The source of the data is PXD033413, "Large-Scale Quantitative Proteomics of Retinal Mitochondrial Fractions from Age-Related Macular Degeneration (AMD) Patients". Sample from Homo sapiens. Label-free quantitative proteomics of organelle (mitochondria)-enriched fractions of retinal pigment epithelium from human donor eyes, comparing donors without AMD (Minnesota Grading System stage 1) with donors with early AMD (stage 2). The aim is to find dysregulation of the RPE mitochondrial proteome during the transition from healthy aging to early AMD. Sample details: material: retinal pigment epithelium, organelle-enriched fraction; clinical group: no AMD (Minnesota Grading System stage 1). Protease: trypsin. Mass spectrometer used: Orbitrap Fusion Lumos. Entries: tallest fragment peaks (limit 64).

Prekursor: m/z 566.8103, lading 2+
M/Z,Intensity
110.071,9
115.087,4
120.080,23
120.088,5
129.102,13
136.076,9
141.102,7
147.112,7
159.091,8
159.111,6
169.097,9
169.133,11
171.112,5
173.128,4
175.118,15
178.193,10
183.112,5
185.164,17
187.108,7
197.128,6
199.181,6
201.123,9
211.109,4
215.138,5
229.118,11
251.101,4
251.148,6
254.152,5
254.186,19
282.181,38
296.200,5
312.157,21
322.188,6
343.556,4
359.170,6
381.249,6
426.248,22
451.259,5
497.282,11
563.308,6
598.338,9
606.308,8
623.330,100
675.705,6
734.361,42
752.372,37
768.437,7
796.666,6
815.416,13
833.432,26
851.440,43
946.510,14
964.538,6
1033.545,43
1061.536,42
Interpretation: VS(-h2o)IVEPGFFR (doubtful, 25%); else VSIVE(-h2o)PGFFR (doubtful, 10%)
Peaks accounted for under the best match: Imm-F at 120.08; a2 at 141.10; b2 at 169.10; y1 at 175.12; internal S(-h2o)I at 183.11; internal VE-CO at 201.12; internal VE-H2O at 211.11; internal VE at 229.12; a3 at 254.19; b3 at 282.18; y2 at 322.19; b4 at 381.25; y5-NH3 at 606.31; y5 at 623.33; y6-H2O at 734.36; y6 at 752.37; y7-H2O at 833.43; y7 at 851.44; y8-H2O at 946.51; y9 at 1033.55